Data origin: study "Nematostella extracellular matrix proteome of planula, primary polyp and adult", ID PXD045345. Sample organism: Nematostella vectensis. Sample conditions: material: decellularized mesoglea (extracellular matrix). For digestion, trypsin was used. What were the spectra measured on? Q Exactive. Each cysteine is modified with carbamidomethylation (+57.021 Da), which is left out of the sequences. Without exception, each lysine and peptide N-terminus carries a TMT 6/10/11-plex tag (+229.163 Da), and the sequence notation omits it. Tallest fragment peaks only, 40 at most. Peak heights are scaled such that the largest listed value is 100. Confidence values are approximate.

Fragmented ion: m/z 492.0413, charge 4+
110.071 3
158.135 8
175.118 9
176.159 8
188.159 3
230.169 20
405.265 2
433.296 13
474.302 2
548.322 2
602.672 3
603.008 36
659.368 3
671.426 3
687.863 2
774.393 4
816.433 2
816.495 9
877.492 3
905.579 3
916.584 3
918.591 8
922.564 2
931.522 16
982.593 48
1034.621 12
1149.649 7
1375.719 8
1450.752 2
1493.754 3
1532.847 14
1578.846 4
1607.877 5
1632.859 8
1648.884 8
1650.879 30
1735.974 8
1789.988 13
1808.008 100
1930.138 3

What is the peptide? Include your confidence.
NKDDEKDGK
Assignment confidence: 99%
Alternatives: n/a

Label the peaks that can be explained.
433.296 (y2+); 548.322 (y3+); 905.579 (y4+); 1034.621 (y5+); 1149.649 (y6+); 816.495 (b3+); 931.522 (b4+); 1532.847 (b7+); 230.169 (tag ion)

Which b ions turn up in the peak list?
b3, b4 and b7.

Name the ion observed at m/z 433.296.
Ion y2+ is the peak at m/z 433.296: the last 2 residues (GK), charge 1+.

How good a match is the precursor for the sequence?
+0.6 ppm, based on a calculated m/z of 492.0410.